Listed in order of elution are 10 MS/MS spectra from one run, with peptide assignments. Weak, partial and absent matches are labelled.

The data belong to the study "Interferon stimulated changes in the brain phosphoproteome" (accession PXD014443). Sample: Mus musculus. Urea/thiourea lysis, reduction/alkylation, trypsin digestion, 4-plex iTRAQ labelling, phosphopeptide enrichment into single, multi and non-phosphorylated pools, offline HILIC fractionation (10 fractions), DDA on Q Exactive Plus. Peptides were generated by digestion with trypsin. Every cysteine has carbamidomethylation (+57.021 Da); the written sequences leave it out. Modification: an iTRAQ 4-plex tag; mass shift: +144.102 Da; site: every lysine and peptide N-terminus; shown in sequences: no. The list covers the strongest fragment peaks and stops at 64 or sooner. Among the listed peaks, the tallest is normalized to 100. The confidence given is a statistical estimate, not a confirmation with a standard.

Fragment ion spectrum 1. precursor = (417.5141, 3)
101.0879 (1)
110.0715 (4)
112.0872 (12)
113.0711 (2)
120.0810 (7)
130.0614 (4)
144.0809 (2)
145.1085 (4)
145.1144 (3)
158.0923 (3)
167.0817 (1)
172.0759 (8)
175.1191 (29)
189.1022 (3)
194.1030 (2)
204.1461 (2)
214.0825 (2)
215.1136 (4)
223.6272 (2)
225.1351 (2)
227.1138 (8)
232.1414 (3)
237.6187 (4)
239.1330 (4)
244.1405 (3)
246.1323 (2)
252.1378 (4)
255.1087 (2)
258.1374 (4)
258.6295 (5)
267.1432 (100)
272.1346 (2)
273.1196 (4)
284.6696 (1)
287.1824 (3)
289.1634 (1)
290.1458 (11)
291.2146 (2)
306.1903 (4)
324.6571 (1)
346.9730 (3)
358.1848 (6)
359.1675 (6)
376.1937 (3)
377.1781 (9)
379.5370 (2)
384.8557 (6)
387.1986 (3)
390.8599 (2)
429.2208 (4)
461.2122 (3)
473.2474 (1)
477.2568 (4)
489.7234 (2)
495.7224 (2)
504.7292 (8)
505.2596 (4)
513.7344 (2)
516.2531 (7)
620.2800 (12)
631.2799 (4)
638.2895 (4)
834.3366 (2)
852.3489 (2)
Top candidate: SGS[+79.9663]FDSRDR, 0.99
Calculated monoisotopic mass: 1249.5210 Da | Mass error: -0.4 ppm | Share of listed intensity explained: 68% | Bond coverage: 7 of 8 | From protein: Zinc finger CCCH domain-containing protein 13 (Zc3h13, E9Q784) | Protein positions: 1355-1363 | Neutral mass: 1249.520 Da | Order taken from the database: S3-F4
Interpreted peaks: 175.1191: y1; 290.1458: y2; 223.6272: y3^2+; 267.1432: y4^2+; 324.6571: y5^2+; 232.1414: b1; 289.1634: b2; 158.0923: y1-NH3; 272.1346: y2-H2O; 273.1196: y2-NH3; 429.2208: y3-NH3; 215.1136: y3-NH3^2+; 516.2531: y4-NH3; 258.1374: y4-H2O^2+; 258.6295: y4-NH3^2+; 631.2799: y5-NH3; 461.2122: y8-H3PO4^2+; 358.1848: b3-H3PO4; 620.2800: b5-H3PO4; 489.7234: b8-H3PO4^2+; 204.1461: a1; 384.8557: prec-H3PO4^3+; 244.1405: SR internal; 359.1675: DSR internal; 112.0872: imm R-NH3; 120.0810: imm F; 145.1085: cleaved tag

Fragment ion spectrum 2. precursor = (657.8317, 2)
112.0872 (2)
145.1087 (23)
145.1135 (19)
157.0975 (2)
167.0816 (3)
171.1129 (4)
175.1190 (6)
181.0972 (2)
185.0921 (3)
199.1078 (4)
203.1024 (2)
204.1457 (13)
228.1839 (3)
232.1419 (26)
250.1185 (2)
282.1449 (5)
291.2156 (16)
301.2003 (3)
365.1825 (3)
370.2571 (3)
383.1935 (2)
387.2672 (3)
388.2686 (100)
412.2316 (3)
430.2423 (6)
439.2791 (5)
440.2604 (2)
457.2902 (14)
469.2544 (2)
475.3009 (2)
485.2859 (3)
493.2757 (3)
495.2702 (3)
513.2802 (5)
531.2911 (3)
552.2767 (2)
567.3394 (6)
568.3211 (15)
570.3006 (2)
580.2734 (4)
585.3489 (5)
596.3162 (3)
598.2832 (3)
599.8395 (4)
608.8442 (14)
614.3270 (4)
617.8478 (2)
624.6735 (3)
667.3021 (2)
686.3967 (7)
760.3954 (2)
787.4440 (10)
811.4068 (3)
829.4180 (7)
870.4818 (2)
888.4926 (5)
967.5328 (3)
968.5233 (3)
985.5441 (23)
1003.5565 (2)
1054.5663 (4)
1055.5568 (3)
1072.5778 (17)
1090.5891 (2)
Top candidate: SPTTTQS[+79.9663]PK, 0.98
Calculated monoisotopic mass: 1313.6472 Da | Mass error: +1.3 ppm | Share of listed intensity explained: 67% | Bond coverage: 6 of 8 | From protein: E3 ubiquitin-protein ligase TRIP12 (Trip12, G5E870) | Protein positions: 1063-1071 | Neutral mass: 1313.649 Da | Order taken from the database: P2-T3, T5-Q6
Interpreted peaks: 291.2156: y1; 388.2686: y2; 232.1419: b1; 430.2423: b3; 531.2911: b4; 760.3954: b6; 370.2571: y2-H2O; 457.2902: y3-H3PO4; 585.3489: y4-H3PO4; 686.3967: y5-H3PO4; 787.4440: y6-H3PO4; 888.4926: y7-H3PO4; 985.5441: y8-H3PO4; 493.2757: y8-H3PO4^2+; 412.2316: b3-H2O; 513.2802: b4-H2O; 614.3270: b5-H2O; 829.4180: b7-H3PO4; 204.1457: a1; 301.2003: a2; 608.8442: prec-H3PO4^2+; 171.1129: PT-CO internal; 181.0972: PT-H2O internal; 185.0921: TT-H2O internal; 199.1078: PT internal; 203.1024: TT internal; 145.1087: cleaved tag

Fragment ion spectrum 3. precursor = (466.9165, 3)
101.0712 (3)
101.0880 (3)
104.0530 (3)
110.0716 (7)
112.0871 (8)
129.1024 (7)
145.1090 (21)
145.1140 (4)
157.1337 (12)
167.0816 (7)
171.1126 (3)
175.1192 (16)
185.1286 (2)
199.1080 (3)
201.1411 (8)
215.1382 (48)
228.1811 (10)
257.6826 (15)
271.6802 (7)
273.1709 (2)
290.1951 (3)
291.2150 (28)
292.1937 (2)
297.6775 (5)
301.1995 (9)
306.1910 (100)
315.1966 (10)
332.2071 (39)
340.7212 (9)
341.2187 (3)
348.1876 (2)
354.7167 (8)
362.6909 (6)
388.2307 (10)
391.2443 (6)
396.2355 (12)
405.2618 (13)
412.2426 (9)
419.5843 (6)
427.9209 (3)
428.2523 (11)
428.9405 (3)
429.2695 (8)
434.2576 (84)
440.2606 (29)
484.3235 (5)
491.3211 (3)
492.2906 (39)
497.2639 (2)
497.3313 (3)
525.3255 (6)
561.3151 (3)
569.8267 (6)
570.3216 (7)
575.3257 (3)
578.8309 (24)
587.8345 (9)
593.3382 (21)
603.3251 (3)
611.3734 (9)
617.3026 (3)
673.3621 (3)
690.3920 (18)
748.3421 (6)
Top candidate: QRLS[+79.9663]PTSNK, 0.99
Calculated monoisotopic mass: 1397.7272 Da | Mass error: +0.4 ppm | Share of listed intensity explained: 58% | Bond coverage: 8 of 8 | From protein: Tight junction protein 2 (Tjp2, Q9Z0U1) | Protein positions: 808-816 | Neutral mass: 1397.728 Da | Order taken from the database: none
Interpreted peaks: 291.2150: y1; 405.2618: y2; 492.2906: y3; 593.3382: y4; 690.3920: y5; 273.1709: b1; 429.2695: b2; 215.1382: b2^2+; 271.6802: b3^2+; 388.2307: y2-NH3; 575.3257: y4-H2O; 673.3621: y5-NH3; 412.2426: b2-NH3; 525.3255: b3-NH3; 611.3734: b4-H3PO4; 306.1910: b4-H3PO4^2+; 354.7167: b5-H3PO4^2+; 434.2576: prec-H3PO4^3+; 171.1126: PT-CO internal; 199.1080: PT internal; 101.0712: imm Q; 112.0871: imm R-NH3; 145.1090: cleaved tag

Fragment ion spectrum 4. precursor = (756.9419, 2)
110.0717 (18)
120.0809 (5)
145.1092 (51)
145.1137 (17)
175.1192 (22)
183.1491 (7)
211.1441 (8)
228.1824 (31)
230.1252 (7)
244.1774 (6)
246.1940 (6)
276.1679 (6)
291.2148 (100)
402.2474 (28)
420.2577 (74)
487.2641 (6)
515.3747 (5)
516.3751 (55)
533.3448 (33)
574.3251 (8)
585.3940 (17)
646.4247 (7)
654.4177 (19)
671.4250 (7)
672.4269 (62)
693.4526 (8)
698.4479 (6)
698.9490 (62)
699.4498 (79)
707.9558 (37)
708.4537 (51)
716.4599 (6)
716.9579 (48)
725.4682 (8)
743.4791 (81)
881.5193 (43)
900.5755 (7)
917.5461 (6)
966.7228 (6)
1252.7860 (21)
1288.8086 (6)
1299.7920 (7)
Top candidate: VKSS[+79.9663]PLIEK, 0.85; else VKS[+79.9663]SPLIEK, 0.15
These differ only in where the modification sits.
Calculated monoisotopic mass: 1511.8690 Da | Mass error: +0.2 ppm | Share of listed intensity explained: 57% | Bond coverage: 7 of 8 | From protein: CapZ-interacting protein (Rcsd1, Q3UZA1) | Protein positions: 80-88 | Neutral mass: 1511.869 Da | Order taken from the database: S3-S4
Interpreted peaks (best match): 291.2148: y1; 420.2577: y2; 533.3448: y3; 646.4247: y4; 743.4791: y5; 244.1774: b1; 516.3751: b2; 402.2474: y2-H2O; 725.4682: y5-H2O; 585.3940: b3-H2O; 672.4269: b4-H3PO4; 707.9558: prec-H3PO4^2+; 183.1491: PL-CO internal; 211.1441: PL internal; 145.1092: cleaved tag; 708.4537: prec-H3PO4^2+ iso1

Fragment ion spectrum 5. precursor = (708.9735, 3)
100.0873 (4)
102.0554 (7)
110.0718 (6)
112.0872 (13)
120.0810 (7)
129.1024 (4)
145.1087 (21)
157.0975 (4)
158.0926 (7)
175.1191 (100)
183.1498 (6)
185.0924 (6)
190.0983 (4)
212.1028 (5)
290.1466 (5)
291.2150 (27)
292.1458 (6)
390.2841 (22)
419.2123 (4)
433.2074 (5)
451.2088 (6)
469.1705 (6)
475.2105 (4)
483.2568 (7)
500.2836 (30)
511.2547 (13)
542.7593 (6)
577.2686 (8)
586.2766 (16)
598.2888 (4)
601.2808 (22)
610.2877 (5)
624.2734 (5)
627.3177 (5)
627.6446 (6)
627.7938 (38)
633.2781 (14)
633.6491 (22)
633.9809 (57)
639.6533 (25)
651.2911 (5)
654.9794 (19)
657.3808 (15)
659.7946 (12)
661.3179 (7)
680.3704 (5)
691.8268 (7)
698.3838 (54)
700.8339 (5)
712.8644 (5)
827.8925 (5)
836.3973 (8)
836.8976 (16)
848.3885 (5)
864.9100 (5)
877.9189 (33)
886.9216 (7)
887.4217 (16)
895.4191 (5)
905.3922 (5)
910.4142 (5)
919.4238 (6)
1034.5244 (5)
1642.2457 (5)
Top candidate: M[+15.9949]SCFSRPSM[+15.9949]S[+79.9663]PTPLDR, 0.50; else M[+15.9949]S[+79.9663]CFSRPSM[+15.9949]SPTPLDR, 0.20; else M[+15.9949]SCFS[+79.9663]RPSM[+15.9949]SPTPLDR, 0.10; else M[+15.9949]SCFSRPS[+79.9663]M[+15.9949]SPTPLDR, 0.05
These differ only in where the modification sits.
From protein: Serine/arginine repetitive matrix protein 2 (Srrm2, Q8BTI8) | Protein positions: 2066-2081 | Neutral mass: 2123.899 Da
Interpreted peaks (best match): 175.1191: y1; 290.1466: y2; 500.2836: y4; 698.3838: y6; 292.1458: b1; 158.0926: y1-NH3; 483.2568: y4-NH3; 680.3704: y6-H2O; 475.2105: b3-CH4SO; 112.0872: imm R-NH3; 120.0810: imm F; 145.1087: cleaved tag

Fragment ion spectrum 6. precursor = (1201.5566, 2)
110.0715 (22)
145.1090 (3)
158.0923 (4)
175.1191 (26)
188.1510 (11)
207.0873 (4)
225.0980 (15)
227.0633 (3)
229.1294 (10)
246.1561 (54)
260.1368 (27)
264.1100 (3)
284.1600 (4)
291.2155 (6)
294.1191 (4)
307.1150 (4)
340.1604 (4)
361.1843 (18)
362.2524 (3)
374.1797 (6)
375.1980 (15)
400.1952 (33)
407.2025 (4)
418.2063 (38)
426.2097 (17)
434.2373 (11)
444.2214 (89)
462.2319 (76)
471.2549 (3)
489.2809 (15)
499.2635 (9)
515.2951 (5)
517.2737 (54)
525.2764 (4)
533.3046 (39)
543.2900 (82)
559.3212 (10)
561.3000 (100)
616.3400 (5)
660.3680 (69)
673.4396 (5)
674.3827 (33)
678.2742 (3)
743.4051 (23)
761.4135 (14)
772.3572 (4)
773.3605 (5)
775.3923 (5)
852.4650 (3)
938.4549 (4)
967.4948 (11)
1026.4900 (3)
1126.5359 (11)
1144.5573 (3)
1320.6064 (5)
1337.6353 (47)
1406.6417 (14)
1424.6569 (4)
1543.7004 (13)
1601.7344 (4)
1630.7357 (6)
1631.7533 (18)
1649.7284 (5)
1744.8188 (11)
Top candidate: DTTVISHS[+79.9663]PNTSYDTALEAR, 0.99
Calculated monoisotopic mass: 2401.0920 Da | Mass error: +2.7 ppm | Share of listed intensity explained: 75% | Bond coverage: 15 of 19 | From protein: Angiomotin (Amot, Q8VHG2) | Protein positions: 686-705 | Neutral mass: 2401.099 Da | Order taken from the database: H7-S8, P9-N10, T11-S12, A16-L17
Interpreted peaks: 175.1191: y1; 246.1561: y2; 375.1980: y3; 559.3212: y5; 660.3680: y6; 775.3923: y7; 938.4549: y8; 1126.5359: y10; 1337.6353: y12; 260.1368: b1; 361.1843: b2; 462.2319: b3; 561.3000: b4; 674.3827: b5; 761.4135: b6; 158.0923: y1-NH3; 229.1294: y2-NH3; 471.2549: y4-NH3; 1320.6064: y12-NH3; 1406.6417: y13-H3PO4; 1543.7004: y14-H3PO4; 772.3572: y14-H3PO4^2+; 1630.7357: y15-H3PO4; 444.2214: b3-H2O; 543.2900: b4-H2O; 743.4051: b6-H2O; 967.4948: b8-H3PO4; 434.2373: a3; 533.3046: a4; 207.0873: SH-H2O internal; 225.0980: SH internal; 678.2742: PNTSYD internal; 110.0715: imm H; 145.1090: cleaved tag

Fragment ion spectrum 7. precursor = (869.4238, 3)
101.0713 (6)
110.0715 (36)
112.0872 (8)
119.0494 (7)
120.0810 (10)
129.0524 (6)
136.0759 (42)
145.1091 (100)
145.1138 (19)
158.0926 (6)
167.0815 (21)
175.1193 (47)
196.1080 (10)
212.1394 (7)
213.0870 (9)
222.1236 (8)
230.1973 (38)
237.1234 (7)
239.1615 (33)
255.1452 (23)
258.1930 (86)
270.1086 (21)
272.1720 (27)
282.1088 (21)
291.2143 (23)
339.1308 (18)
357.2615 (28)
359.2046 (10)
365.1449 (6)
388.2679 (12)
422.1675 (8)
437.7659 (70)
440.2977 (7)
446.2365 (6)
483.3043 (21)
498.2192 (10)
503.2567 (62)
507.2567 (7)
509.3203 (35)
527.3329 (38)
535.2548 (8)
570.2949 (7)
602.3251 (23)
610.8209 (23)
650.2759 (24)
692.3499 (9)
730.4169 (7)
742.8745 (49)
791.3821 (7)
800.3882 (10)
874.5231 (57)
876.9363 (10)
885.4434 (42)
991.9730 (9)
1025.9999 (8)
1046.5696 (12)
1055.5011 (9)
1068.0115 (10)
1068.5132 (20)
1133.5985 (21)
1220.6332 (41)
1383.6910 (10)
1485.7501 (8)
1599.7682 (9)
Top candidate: IVTS[+79.9663]PDGLDTYSSGDKVGSSPR, 0.70; else IVT[+79.9663]SPDGLDTYSSGDKVGSSPR, 0.30
These differ only in where the modification sits.
From protein: Coiled-coil domain-containing protein 138 (Ccdc138, Q0VF22) | Protein positions: 61-82 | Neutral mass: 2605.250 Da
Interpreted peaks (best match): 175.1193: y1; 272.1720: y2; 359.2046: y3; 446.2365: y4; 503.2567: y5; 602.3251: y6; 874.5231: y7; 437.7659: y7^2+; 1046.5696: y9; 1133.5985: y10; 1220.6332: y11; 610.8209: y11^2+; 1383.6910: y12; 692.3499: y12^2+; 742.8745: y13^2+; 1599.7682: y14; 800.3882: y14^2+; 885.4434: y16^2+; 258.1930: b1; 357.2615: b2; 158.0926: y1-NH3; 255.1452: y2-NH3; 791.3821: y14-H2O^2+; 876.9363: y16-NH3^2+; 1025.9999: y19-H3PO4^2+; 440.2977: b3-H2O; 527.3329: b4-H3PO4; 230.1973: a1; 213.0870: PD internal; 270.1086: PDG internal; 498.2192: PDGLD internal; 112.0872: imm R-NH3; 136.0759: imm Y; 145.1091: cleaved tag

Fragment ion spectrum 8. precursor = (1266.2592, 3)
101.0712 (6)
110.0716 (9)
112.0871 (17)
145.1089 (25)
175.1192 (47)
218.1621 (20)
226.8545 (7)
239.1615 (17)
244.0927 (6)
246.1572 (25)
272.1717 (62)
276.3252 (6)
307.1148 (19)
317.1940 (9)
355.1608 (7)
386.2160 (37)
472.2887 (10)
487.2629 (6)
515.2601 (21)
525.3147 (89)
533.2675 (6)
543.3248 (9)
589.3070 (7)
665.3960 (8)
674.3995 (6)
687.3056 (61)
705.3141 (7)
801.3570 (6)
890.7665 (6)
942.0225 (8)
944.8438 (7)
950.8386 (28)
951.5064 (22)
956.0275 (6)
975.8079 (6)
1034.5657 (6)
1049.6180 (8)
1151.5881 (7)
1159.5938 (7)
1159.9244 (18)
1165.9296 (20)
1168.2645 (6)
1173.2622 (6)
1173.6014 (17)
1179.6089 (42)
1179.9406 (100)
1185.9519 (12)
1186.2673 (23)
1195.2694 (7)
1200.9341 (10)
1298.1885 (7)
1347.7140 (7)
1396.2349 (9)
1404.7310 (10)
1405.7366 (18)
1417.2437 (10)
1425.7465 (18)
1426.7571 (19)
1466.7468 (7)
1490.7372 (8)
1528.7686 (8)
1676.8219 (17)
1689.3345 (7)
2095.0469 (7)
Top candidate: TAS[+79.9663]EGDGGAAGGAGTAGGRPM[+15.9949]SVAGSPLS[+79.9663]PGPVRAPLSR, 0.65; else TAS[+79.9663]EGDGGAAGGAGTAGGRPM[+15.9949]SVAGS[+79.9663]PLSPGPVRAPLSR, 0.15
These differ only in where the modification sits.
Neutral mass: 3795.756 Da
Interpreted peaks (best match): 175.1192: y1; 472.2887: y4; 543.3248: y5; 1049.6180: y10; 525.3147: y10^2+; 1426.7571: y13; 246.1572: b1; 317.1940: b2; 386.2160: b3-H3PO4; 515.2601: b4-H3PO4; 687.3056: b6-H3PO4; 801.3570: b8-H3PO4; 218.1621: a1; 112.0871: imm R-NH3; 145.1089: cleaved tag

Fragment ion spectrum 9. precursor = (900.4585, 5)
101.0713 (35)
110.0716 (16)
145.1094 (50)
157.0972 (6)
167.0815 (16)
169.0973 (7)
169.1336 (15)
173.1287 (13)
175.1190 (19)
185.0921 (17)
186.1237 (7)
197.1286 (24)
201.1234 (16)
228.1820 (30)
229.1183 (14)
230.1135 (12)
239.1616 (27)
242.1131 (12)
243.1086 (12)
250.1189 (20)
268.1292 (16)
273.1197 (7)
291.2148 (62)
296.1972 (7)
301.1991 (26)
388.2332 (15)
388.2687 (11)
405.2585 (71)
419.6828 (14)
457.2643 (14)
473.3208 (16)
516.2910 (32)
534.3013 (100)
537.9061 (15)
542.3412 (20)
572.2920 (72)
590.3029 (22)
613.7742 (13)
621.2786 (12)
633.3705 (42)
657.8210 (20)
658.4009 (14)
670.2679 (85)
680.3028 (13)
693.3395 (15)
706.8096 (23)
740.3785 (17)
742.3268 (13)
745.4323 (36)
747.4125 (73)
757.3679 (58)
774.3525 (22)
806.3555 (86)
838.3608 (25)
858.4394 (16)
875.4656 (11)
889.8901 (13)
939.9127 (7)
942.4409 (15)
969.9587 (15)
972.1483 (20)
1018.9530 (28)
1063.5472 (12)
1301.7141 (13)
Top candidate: RSS[+79.9663]DPAPGPHADAQPSTASLSGQSLKPVVLDSTQNVENK, 0.45; else RS[+79.9663]SDPAPGPHADAQPSTASLSGQSLKPVVLDSTQNVENK, 0.40
These differ only in where the modification sits.
From protein: Partitioning defective 3 homolog B (Pard3b, Q9CSB4) | Protein positions: 139-177 | Neutral mass: 4497.256 Da
Interpreted peaks (best match): 291.2148: y1; 405.2585: y2; 534.3013: y3; 633.3705: y4; 747.4125: y5; 875.4656: y6; 1063.5472: y8; 1301.7141: y22^2+; 670.2679: b4; 838.3608: b6; 419.6828: b6^2+; 613.7742: b10^2+; 706.8096: b12^2+; 742.3268: b13^2+; 806.3555: b14^2+; 537.9061: b14^3+; 388.2332: y2-NH3; 516.2910: y3-H2O; 858.4394: y6-NH3; 457.2643: b3-H3PO4; 572.2920: b4-H3PO4; 740.3785: b6-H3PO4; 657.8210: b12-H3PO4^2+; 693.3395: b13-H3PO4^2+; 757.3679: b14-H3PO4^2+; 889.8901: b16-NH3^2+; 939.9127: b17-H2O^2+; 1018.9530: b19-H2O^2+; 157.0972: PS-CO internal; 167.0815: PS-H2O internal; 169.0973: PA internal; 169.1336: PV-CO internal; 173.1287: SL-CO internal; 185.0921: PS internal; 197.1286: PV internal; 201.1234: SL internal; 229.1183: LD internal; 230.1135: TQ internal; 243.1086: QN internal; 273.1197: SGQ internal; 296.1972: PVV internal; 473.3208: SLK internal; 101.0713: imm Q; 110.0716: imm H; 145.1094: cleaved tag

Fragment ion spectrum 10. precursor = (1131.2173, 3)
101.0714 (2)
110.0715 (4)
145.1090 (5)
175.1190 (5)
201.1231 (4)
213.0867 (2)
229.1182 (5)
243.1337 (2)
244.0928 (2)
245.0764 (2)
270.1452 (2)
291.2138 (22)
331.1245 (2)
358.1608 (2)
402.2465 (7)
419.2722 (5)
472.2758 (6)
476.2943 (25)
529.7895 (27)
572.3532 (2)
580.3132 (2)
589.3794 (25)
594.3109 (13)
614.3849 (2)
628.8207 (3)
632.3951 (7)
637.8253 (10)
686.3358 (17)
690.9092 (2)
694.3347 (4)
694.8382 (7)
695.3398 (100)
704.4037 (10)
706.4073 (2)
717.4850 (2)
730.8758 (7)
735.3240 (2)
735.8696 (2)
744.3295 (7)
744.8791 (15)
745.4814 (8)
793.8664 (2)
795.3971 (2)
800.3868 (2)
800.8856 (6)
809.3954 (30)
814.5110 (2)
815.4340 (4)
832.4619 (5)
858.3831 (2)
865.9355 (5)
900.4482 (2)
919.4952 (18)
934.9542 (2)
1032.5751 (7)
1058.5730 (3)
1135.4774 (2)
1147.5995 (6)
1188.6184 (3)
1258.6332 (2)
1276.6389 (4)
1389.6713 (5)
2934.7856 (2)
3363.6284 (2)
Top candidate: KSQLS[+79.9663]EDESDVEISSLEDLSQDLGQK, 0.99
Calculated monoisotopic mass: 3390.6293 Da | Mass error: +0.2 ppm | Share of listed intensity explained: 83% | Bond coverage: 15 of 25 | From protein: Cilium assembly protein DZIP1L (Dzip1l, Q499E4) | Protein positions: 718-743 | Neutral mass: 3390.630 Da | Order taken from the database: K1-Q3, S5-D10, I13-L16
Interpreted peaks: 291.2138: y1; 419.2722: y2; 476.2943: y3; 589.3794: y4; 704.4037: y5; 832.4619: y6; 919.4952: y7; 1032.5751: y8; 1147.5995: y9; 1276.6389: y10; 632.3951: b3; 745.4814: b4; 744.3295: b10^2+; 793.8664: b11^2+; 858.3831: b12^2+; 402.2465: y2-NH3; 572.3532: y4-NH3; 815.4340: y6-NH3; 1258.6332: y10-H2O; 614.3849: b3-H2O; 472.2758: b6-H3PO4^2+; 1058.5730: b7-H3PO4; 529.7895: b7-H3PO4^2+; 594.3109: b8-H3PO4^2+; 637.8253: b9-H3PO4^2+; 1389.6713: b10-H3PO4; 695.3398: b10-H3PO4^2+; 735.3240: b10-H2O^2+; 744.8791: b11-H3PO4^2+; 809.3954: b12-H3PO4^2+; 865.9355: b13-H3PO4^2+; 717.4850: a4; 201.1231: IS internal; 229.1182: VE internal; 243.1337: EI internal; 244.0928: QD internal; 245.0764: ED internal; 331.1245: SQD internal; 358.1608: LED internal; 101.0714: imm Q; 145.1090: cleaved tag